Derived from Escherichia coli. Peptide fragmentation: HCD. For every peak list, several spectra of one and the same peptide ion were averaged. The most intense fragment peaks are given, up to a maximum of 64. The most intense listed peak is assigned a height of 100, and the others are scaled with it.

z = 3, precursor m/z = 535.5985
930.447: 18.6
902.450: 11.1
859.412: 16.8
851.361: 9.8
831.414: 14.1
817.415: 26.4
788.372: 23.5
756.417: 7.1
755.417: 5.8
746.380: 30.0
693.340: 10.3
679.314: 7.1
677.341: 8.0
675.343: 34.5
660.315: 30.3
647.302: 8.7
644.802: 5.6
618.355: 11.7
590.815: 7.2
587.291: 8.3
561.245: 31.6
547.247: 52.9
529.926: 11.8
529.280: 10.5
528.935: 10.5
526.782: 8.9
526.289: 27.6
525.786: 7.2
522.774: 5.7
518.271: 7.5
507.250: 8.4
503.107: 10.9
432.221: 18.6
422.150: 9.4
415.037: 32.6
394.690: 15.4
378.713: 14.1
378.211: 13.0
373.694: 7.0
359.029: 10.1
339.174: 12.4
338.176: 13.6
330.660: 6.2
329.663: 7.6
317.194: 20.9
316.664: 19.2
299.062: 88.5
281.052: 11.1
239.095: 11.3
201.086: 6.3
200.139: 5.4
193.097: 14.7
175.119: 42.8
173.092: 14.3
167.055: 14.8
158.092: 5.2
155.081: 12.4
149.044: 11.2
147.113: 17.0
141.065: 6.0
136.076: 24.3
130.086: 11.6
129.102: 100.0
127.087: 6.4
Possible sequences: {"AMRSDVQAAKDDAAR": "99%"}
PTMs: none | Theoretical neutral mass: 1603.7737 Da | Backbone bonds with an ion: 9 of 14 | Protein match: Major outer membrane lipoprotein Lpp (lpp, P69776) | Position in protein: 50-64
Matched peaks: [(158.092, "y1-NH3+"), (175.119, "y1+"), (200.139, "internal AK"), (317.194, "y3+"), (329.663, "y6-NH3++"), (330.660, "b6++"), (338.176, "y6++"), (373.694, "y7++"), (394.690, "b7++"), (432.221, "y4+"), (522.774, "y10++"), (529.926, "precursor-NH3+++"), (547.247, "y5+"), (561.245, "b5+"), (587.291, "b11++"), (644.802, "b12++"), (660.315, "b6+"), (675.343, "y6+"), (693.340, "y13-NH3++"), (746.380, "y7+"), (788.372, "b7+"), (817.415, "y8+"), (831.414, "a8+"), (859.412, "b8+"), (902.450, "a9+"), (930.447, "b9+")]